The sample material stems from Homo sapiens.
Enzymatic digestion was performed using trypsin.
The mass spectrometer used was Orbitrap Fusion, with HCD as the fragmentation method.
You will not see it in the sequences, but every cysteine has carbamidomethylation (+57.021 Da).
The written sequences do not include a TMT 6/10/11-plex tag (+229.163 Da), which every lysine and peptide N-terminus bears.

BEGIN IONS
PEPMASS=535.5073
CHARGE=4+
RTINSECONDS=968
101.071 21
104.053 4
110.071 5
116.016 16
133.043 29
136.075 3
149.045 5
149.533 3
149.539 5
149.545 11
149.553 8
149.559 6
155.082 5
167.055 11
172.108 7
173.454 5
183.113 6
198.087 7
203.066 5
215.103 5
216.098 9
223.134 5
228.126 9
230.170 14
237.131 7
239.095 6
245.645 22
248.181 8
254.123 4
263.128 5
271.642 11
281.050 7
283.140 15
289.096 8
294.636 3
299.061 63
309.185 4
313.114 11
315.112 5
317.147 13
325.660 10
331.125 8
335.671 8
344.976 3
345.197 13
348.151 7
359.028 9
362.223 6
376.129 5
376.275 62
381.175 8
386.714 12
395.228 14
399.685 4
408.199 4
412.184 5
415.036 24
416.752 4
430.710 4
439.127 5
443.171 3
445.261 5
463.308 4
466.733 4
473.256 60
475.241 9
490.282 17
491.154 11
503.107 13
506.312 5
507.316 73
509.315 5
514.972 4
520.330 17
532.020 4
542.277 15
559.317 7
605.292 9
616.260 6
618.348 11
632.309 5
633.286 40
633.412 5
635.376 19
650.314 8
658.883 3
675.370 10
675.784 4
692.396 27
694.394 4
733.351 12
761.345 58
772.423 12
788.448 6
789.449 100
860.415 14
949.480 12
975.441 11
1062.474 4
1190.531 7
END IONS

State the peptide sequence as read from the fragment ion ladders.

For the precursor at m/z 535.5073 in charge state 4+, the neutral mass is 2138.000 Da.

We read the y series from the C-terminus, starting from water plus a proton (19.018):
y1 376.275: +357.257 = K(+229.16)
y2 507.316: +131.041 = M
y3 635.376: +128.060 = Q
y4 692.396: +57.020 = G
y5 789.449: +97.053 = P
y6 949.480: +160.031 = C(+57.02)
What is left from the last y ion to MH+: 1189.53 = a gap of unknown composition

Starting from a proton (1.007), the b series reads from the N-terminus:
b1 345.197: +344.190 = D with the terminal +229.16
b2 473.256: +128.059 = Q
b3 633.286: +160.030 = C(+57.02)
b4 761.345: +128.059 = Q
b5 860.415: +99.070 = V
b6 975.441: +115.026 = D
b7 1062.474: +87.033 = S
b8 1190.531: +128.057 = Q

Spectrum assigned to DQCQVDSQCPGQMK (calc. 2137.996 Da).

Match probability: 0.99
Peak labels:
immonium Q	101.071
immonium M	104.053
immonium C(cam)	133.043
internal-PG	155.082
internal-SQ-H2O	198.087
internal-DS	203.066
internal-VD	215.103
internal-SQ	216.098
tag ion	230.170
internal-PGQ	283.140
internal-QC	289.096
internal-DSQ-H2O	313.114
internal-CPG	315.112
internal-DSQ	331.125
b1	345.197
internal-SQC	376.129
y1	376.275
y5-NH3^2	386.714
y5^2	395.228
internal-QCPG	443.171
a2	445.261
y6-NH3^2	466.733
b2	473.256
y6^2	475.241
internal-DSQC	491.154
y2	507.316
a3	605.292
b3-NH3	616.260
y3-NH3	618.348
b3	633.286
y3	635.376
y4-NH3	675.370
y4	692.396
a4	733.351
b4	761.345
y5-NH3	772.423
y5	789.449
b5	860.415
y6	949.480
b6	975.441
b7	1062.474
b8	1190.531